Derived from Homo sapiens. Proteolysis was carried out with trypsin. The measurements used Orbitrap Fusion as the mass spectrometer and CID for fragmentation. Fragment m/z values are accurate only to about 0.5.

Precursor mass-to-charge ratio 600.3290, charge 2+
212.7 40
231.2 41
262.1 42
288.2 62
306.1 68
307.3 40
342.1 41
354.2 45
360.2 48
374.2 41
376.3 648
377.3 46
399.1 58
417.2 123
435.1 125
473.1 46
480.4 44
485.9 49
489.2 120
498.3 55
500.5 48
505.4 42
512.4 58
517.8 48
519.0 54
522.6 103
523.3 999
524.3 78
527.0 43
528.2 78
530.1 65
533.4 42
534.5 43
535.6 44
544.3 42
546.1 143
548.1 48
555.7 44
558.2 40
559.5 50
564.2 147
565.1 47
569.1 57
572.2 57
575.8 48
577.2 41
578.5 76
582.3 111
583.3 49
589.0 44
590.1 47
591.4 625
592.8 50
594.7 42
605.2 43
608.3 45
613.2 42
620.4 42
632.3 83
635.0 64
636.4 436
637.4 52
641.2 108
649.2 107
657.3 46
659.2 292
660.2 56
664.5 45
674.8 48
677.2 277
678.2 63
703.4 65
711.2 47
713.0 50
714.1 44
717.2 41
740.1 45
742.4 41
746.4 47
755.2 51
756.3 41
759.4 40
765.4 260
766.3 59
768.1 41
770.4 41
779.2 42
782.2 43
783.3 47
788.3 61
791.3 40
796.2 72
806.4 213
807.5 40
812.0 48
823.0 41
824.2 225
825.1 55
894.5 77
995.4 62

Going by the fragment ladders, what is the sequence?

Given a precursor m/z of 600.3290 and a charge of 2+, the neutral mass equals 1198.643 Da.

y fragments, read from the C-terminus, starting with one water and one proton (19.018):
y1 376.3: +357.3 = K(+229.16)
y2 523.3: +147.0 = F
y3 636.4: +113.1 = L/I
y4 765.4: +129.0 = E
y5 894.5: +129.1 = E
Between the last y ion and the whole peptide (MH+): 305.2 = residues left unassigned

b series (read from the N-terminus; start 1.007, a proton):
b(n) 306.1: +305.1 = residues left unassigned
b(n) 435.1: +129.0 = E
b(n) 564.2: +129.1 = E
b(n) 677.2: +113.0 = L/I
b(n) 824.2: +147.0 = F
Beyond the last b ion, up to the whole peptide (MH+, less water): 357.4 = K(+229.16)

Reading, N- to C-terminus: <305.1>EELFK[TMT6plex] (unresolved stretches are given as masses). Read L as L or I.

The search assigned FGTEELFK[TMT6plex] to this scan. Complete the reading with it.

305.1 = FGT (calculated 305.138)
Peptide mass: 1198.644 Da (calculated).

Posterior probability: 99%
What each peak is:
523.3 → y(2)
376.3 → y(1)
591.4 → prec-H2O++
636.4 → y(3)
659.2 → b(6)-H2O
677.2 → b(6)
765.4 → y(4)
824.2 → b(7)
806.4 → b(7)-H2O
564.2 → b(5)
546.1 → b(5)-H2O
435.1 → b(4)
417.2 → b(4)-H2O
489.2 → y(6)-H2O++
649.2 → a(6)
524.3 → y(2) isotope
894.5 → y(5)
306.1 → b(3)
678.2 → b(6) isotope
288.2 → b(3)-H2O
766.3 → y(4) isotope
660.2 → b(6)-H2O isotope
825.1 → b(7) isotope
637.4 → y(3) isotope
565.1 → b(5) isotope
377.3 → y(1) isotope
807.5 → b(7)-H2O isotope